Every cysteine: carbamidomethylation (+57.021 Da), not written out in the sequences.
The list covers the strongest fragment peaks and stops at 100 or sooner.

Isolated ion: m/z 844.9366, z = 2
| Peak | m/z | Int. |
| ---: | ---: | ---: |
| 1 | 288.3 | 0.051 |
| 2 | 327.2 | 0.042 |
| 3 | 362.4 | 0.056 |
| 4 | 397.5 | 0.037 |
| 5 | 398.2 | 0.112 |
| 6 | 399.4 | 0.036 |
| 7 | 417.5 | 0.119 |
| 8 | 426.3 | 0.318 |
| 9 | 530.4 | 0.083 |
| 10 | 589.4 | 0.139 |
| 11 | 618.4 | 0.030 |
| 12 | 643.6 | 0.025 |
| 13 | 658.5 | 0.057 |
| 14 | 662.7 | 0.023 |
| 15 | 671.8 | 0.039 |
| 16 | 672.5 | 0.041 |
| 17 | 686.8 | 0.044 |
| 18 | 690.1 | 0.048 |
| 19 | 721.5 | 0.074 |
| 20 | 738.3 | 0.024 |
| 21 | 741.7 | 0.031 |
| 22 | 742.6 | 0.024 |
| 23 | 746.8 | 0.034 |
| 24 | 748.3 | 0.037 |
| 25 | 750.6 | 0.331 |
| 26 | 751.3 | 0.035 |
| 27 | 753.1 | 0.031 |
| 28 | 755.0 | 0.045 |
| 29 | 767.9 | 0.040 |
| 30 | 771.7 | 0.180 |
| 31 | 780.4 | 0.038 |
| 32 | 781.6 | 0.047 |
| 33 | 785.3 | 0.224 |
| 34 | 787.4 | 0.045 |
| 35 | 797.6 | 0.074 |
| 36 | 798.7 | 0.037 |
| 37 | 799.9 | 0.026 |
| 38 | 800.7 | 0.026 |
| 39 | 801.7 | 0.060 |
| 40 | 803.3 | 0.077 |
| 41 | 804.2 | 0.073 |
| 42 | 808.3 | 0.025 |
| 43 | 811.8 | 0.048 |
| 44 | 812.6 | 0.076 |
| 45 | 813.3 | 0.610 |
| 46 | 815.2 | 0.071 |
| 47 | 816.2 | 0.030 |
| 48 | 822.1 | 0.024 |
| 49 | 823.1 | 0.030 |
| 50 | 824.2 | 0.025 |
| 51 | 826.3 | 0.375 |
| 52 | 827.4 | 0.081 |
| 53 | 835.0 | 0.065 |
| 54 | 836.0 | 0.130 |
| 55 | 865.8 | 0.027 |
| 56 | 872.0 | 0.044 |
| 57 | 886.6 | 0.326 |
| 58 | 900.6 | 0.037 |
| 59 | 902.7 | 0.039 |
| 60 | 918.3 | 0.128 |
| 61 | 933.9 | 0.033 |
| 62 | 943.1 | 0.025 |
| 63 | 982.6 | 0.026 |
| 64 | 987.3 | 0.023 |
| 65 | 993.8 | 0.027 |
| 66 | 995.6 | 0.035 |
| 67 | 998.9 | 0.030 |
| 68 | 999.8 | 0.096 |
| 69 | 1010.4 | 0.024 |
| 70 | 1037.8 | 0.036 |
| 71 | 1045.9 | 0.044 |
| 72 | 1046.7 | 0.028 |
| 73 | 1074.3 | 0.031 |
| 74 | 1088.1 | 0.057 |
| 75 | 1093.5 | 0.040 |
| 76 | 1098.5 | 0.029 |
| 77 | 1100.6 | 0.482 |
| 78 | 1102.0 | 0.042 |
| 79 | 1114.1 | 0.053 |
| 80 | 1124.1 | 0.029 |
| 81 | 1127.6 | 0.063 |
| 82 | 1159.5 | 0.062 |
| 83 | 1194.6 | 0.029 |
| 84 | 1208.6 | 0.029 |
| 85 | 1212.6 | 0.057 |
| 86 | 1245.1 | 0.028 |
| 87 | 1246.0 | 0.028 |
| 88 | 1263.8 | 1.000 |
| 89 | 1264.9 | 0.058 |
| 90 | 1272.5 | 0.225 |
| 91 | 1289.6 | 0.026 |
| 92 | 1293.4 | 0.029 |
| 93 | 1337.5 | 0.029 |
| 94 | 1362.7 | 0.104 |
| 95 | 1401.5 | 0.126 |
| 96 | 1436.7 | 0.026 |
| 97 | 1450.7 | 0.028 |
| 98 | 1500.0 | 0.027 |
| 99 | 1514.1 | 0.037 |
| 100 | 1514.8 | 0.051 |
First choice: (ac)-M(ox)HVYTIDQILELR
Posterior probability: 99%
Mods: acetylation on the N-terminus and oxidation on M1
Formula: C75H121N19O23S
Calculated monoisotopic mass: 1687.8603 Da
Explained intensity: 54%
Bonds covered: 12 of 12
Source protein: MIF4G domain-containing protein (Tb08.4A8.520, Q57UX0)
Location: 1-13
Protein's organism: Trypanosoma brucei
Neutral mass: 1687.859 Da
Residues whose order the peaks leave open: none
Interpreted peaks: y2 (288.3) | y3 (417.5) | y4 (530.4) | y5 (643.6) | y6 (771.7) | y7 (886.6) | y8 (999.8) | y9 (1100.6) | y10 (1263.8) | y11 (1362.7) | y12 (1500.0) | y12²⁺ (750.6) | b2 (327.2) | b3 (426.3) | b4 (589.4) | b7 (918.3) | b8 (1046.7) | b9 (1159.5) | b10 (1272.5) | b11 (1401.5) | b12 (1514.8) | b6-H2O (785.3) | b7-H2O (900.6) | a3 (398.2) | p-H2O²⁺ (836.0) | y10 isotope (1264.9)

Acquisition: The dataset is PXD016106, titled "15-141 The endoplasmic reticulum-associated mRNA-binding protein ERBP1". Material from Trypanosoma brucei was analysed. Conditions of this sample: material: bloodstream-form cells, affinity-purified protein complexes; extract: tandem affinity purification eluate. The protease here was trypsin. Instrument and fragmentation method: LTQ Orbitrap, CID. Low-resolution MS/MS; allow 0.5 m/z on fragment masses.